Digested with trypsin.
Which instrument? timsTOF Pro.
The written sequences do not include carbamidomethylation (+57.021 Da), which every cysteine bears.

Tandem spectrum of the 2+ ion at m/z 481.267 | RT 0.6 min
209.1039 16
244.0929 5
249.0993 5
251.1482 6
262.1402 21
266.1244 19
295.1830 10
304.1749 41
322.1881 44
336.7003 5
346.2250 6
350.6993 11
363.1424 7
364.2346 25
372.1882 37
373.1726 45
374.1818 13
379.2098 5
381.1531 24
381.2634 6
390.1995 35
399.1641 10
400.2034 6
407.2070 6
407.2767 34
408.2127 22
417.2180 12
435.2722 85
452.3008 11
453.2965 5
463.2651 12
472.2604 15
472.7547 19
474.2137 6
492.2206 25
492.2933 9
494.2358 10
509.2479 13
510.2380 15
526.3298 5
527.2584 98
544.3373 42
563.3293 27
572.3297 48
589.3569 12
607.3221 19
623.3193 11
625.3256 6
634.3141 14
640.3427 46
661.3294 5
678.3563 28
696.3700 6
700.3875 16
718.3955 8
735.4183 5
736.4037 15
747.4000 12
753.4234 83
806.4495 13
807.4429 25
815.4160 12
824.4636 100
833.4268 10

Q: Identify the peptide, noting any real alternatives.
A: HALIHQDK [0.99]

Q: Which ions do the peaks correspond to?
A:
ion	m/z
b2+	209.10
internal QD	244.09
y2+	262.14
internal HQ	266.12
b3-H2O+	304.17
b3+	322.19
b6++	350.70
internal LIH	364.23
y3-H2O+	372.19
y3-NH3+	373.17
internal IHQ	379.21
internal HQD	381.15
y3+	390.20
a4+	407.28
b7++	408.21
b4+	435.27
precursor-H2O++	472.26
precursor-NH3++	472.75
internal LIHQ	492.29
internal IHQD	494.24
y4-H2O+	509.25
y4+	527.26
a5+	544.34
b5+	572.33
y5-NH3+	623.32
y5+	640.34
b6+	700.39
y6-H2O+	735.42
y6-NH3+	736.40
y6+	753.42
y7-H2O+	806.45
y7-NH3+	807.44
b7+	815.42
y7+	824.46

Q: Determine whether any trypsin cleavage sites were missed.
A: Missed sites: 0.

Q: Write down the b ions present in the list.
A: b2, b3, b4, b5, b6 and b7.

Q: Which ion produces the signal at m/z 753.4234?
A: Identity of m/z 753.4234: y6+ - the last 6 residues (LIHQDK), charge 1+.